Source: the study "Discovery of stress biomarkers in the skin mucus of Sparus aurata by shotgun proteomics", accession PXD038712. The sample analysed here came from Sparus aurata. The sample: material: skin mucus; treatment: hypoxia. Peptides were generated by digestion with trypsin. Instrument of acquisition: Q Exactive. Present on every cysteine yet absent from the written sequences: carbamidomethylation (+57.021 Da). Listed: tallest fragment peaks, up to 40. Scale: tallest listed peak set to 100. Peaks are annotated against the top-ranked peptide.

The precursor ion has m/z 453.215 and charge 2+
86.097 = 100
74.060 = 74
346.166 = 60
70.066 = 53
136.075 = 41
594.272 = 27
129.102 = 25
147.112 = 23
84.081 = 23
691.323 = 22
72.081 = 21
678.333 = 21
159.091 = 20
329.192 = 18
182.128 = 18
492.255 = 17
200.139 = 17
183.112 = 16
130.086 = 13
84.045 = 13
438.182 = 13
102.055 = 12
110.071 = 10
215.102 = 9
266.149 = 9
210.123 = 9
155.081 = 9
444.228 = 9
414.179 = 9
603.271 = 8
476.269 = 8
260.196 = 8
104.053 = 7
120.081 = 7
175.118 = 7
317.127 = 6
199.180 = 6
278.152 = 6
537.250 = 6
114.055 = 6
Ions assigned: 147.112: y1, 278.152: y2, 438.182: y3, 537.250: y4, 594.272: y5, 691.323: y6, 346.166: y6(2+), 114.055: b1, 215.102: b2, 129.102: y1-H2O, 130.086: y1-NH3, 317.127: internal GVC, 414.179: internal PGVC, 70.066: imm P, 72.081: imm V, 74.060: imm T, 84.081: imm K-NH3, 104.053: imm M
Plausible peptides:
1. [Acetyl]-ATPGVCMK - 99%
Formula: C37H64N10O12S2 | Explained intensity: 51% | Bonds covered: 7 of 7 | Protein match: Zgc:136872 (LOC115565930, A0A671WMB8)